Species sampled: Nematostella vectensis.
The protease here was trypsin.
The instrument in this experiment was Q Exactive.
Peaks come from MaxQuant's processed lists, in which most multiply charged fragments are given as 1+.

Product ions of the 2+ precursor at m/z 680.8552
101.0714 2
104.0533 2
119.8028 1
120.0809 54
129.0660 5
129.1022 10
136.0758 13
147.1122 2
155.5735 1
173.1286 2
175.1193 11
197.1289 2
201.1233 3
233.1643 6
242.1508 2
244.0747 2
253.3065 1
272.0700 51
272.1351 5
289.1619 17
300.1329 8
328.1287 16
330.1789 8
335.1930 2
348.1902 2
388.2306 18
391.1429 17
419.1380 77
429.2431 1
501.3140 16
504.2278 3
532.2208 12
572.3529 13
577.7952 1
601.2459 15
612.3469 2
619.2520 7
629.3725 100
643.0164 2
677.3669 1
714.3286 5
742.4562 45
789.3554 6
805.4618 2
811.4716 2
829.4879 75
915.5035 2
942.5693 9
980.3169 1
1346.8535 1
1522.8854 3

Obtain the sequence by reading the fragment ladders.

Taking the precursor at m/z 680.8552 with its charge of 2+, we get a neutral mass of 1359.696 Da.

y series, read from the C-terminus, starting from water plus a proton (19.018):
y1 175.1193: +156.1015 = R
y2 289.1619: +114.0426 = N
y3 388.2306: +99.0687 = V
y4 501.3140: +113.0834 = L/I
y5 572.3529: +71.0389 = A
y6 629.3725: +57.0196 = G
y7 742.4562: +113.0837 = L/I
y8 829.4879: +87.0317 = S
y9 942.5693: +113.0814 = L/I
MH+ minus the last y ion: 418.13 = a gap (residues unknown)

b fragments, read from the N-terminus, starting with one proton (1.007):
b 272.0700: +271.0627 = a gap (residues unknown)
b 419.1380: +147.0680 = F
b 532.2208: +113.0828 = L/I
b 619.2520: +87.0312 = S
b 789.3554: +170.1034 = a gap that could be A + V, or G + L/I

The steps fix {271.0627}FLSLGALVNR, where a mass stands for residues that they leave open. Mass does not tell L from I, so L stands for either.

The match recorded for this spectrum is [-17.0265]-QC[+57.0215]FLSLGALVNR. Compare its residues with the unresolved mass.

Gap 271.0627 -> [-17.0265]-QC[+57.0215] (271.063)
Total: 1359.697 Da calculated, 1359.696 Da from the precursor.

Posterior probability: 0.99
Marked peaks:
y1 175.1193
y2 289.1619
y3 388.2306
y4 501.3140
y5 572.3529
y6 629.3725
y7 742.4562
y8 829.4879
y9 942.5693
b2 272.0700
b3 419.1380
b4 532.2208
b5 619.2520
b7 789.3554
y2-NH3 272.1351
y6-NH3 612.3469
y8-H2O 811.4716
b5-H2O 601.2459
b6-H2O 714.3286
a2 244.0747
a3 391.1429
a4 504.2278
internal GA 129.0660
internal LS-CO 173.1286
internal LS 201.1233
internal LGA 242.1508
internal FLS-H2O 330.1789
internal FLS 348.1902
immonium Q 101.0714
immonium F 120.0809